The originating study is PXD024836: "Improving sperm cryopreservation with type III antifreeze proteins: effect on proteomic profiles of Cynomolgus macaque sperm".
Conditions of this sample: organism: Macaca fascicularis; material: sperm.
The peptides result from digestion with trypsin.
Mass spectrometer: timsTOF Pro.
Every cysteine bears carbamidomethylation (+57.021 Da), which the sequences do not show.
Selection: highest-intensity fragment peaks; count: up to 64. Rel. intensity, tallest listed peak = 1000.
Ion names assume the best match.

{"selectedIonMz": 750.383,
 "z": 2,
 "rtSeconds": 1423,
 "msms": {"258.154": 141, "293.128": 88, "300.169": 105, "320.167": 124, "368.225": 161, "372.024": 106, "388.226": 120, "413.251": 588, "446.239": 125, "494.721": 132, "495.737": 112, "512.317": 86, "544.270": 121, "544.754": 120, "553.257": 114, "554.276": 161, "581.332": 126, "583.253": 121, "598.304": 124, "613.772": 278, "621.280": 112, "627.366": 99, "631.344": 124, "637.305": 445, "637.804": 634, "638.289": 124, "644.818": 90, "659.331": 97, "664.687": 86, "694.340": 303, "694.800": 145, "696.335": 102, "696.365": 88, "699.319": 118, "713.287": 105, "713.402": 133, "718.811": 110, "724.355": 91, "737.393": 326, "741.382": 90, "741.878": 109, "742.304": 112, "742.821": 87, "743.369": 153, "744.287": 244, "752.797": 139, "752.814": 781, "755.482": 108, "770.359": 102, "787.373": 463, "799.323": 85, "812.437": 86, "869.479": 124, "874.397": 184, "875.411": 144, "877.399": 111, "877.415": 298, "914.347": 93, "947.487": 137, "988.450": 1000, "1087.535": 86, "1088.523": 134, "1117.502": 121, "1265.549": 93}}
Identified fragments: 258.154 (y2-H2O) | 413.251 (b3) | 494.721 (y8^2) | 512.317 (b4) | 544.270 (y9^2) | 637.305 (y10^2) | 637.804 (y10^2 iso1) | 696.365 (b6-NH3) | 713.402 (b6) | 741.382 (precursor-H2O^2) | 741.878 (precursor-NH3^2) | 770.359 (y6-NH3) | 787.373 (y6) | 874.397 (y7) | 947.487 (b8) | 988.450 (y8) | 1087.535 (y9)
Ranked matches:
* IIWVNSPHYNTR: 0.90
PTMs: none
Theoretical neutral mass: 1498.7681 Da
Intensity explained: 40%
Bond coverage: 6 of 11
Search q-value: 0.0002
Neutral mass: 1498.751 Da